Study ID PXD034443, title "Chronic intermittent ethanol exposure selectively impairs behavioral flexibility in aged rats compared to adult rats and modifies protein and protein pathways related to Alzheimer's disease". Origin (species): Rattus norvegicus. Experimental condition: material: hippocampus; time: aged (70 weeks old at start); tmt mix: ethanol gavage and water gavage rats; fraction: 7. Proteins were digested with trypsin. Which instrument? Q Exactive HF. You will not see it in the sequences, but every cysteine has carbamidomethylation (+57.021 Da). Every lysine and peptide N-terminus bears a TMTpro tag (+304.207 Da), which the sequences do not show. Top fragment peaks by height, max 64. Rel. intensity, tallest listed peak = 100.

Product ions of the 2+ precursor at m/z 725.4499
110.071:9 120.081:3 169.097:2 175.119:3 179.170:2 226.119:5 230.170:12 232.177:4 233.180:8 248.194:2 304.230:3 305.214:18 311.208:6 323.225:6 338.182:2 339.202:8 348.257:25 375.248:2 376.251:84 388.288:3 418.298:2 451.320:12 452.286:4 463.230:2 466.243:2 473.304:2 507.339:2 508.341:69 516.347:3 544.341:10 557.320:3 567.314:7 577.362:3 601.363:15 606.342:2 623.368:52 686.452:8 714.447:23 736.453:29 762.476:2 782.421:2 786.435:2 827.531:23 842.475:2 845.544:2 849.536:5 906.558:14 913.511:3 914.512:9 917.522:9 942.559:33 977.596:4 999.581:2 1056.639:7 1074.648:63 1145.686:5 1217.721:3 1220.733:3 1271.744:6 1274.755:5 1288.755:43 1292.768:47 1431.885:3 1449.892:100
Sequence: APAGILN[Deamidated]GK
How sure: 0.99
Other contenders: none close
Modified residues: deamidation on N7; Theoretical neutral mass: 1448.8848 Da; Precursor error: +0.3 ppm; Bonds covered: 8 of 8; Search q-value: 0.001; Species: Rattus norvegicus; Stretches of unproven order: none
Assignments: 451.320 (y1) | 508.341 (y2) | 623.368 (y3) | 736.453 (y4) | 849.536 (y5) | 906.558 (y6) | 977.596 (y7) | 1074.648 (y8) | 376.251 (b1) | 473.304 (b2) | 544.341 (b3) | 601.363 (b4) | 714.447 (b5) | 827.531 (b6) | 942.559 (b7) | 999.581 (b8) | 606.342 (y3-NH3) | 348.257 (a1) | 516.347 (a3) | 686.452 (a5) | 1449.892 (parent) | 169.097 (int. PA) | 226.119 (int. PAG) | 339.202 (int. PAGI) | 452.286 (int. PAGIL) | 567.314 (int. PAGILN[Deamidated]) | 305.214 (whole tag)